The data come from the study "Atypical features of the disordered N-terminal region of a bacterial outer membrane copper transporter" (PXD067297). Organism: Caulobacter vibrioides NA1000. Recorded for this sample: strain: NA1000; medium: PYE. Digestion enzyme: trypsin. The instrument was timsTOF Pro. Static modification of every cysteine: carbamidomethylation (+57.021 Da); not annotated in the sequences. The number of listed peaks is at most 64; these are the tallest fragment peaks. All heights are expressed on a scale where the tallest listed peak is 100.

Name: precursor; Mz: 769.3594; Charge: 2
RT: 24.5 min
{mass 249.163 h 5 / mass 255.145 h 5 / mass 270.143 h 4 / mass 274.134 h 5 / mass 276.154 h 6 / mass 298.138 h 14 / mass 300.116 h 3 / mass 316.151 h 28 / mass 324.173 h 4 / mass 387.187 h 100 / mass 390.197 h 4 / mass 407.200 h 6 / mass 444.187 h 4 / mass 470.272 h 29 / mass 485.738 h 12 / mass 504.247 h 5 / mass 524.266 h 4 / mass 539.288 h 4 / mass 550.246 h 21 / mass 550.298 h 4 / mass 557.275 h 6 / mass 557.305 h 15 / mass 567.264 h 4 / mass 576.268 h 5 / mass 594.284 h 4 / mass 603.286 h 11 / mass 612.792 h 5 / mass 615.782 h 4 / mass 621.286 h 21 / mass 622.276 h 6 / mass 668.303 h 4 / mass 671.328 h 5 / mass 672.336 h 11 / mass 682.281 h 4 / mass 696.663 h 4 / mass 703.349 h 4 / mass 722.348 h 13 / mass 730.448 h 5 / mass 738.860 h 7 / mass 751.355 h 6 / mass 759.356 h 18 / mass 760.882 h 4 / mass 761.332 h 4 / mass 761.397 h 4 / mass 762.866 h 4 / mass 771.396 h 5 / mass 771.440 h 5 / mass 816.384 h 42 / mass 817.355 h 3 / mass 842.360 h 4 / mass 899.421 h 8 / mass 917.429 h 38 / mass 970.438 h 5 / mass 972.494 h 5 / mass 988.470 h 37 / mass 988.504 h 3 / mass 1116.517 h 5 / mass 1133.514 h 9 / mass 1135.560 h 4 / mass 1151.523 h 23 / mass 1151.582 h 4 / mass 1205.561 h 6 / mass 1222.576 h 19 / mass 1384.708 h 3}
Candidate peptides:
1) [Acetyl]-SSVAYATGSDSPPTR - 0.99
PTMs: acetylation on the N-terminus; Elemental formula: C64H100N18O26; Calculated mass: 1536.7056 Da; Intensity explained: 72%; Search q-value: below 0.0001; Precursor neutral mass: 1536.704 Da; Residues the ladder does not order: S1-V3, P12-R15
Ion assignments:
b3-H2O	298.138
b3	316.151
b4	387.187
y4	470.272
y10-H2O 2+	485.738
y5-H2O	539.288
b5	550.246
y5	557.305
y11-H2O 2+	567.264
y11 2+	576.268
b6-H2O	603.286
b6	621.286
y6	672.336
b7	722.348
y7	759.356
y8	816.384
y9-H2O	899.421
y9	917.429
y10	988.470
y11-H2O	1133.514
y11	1151.523
y12-NH3	1205.561
y12	1222.576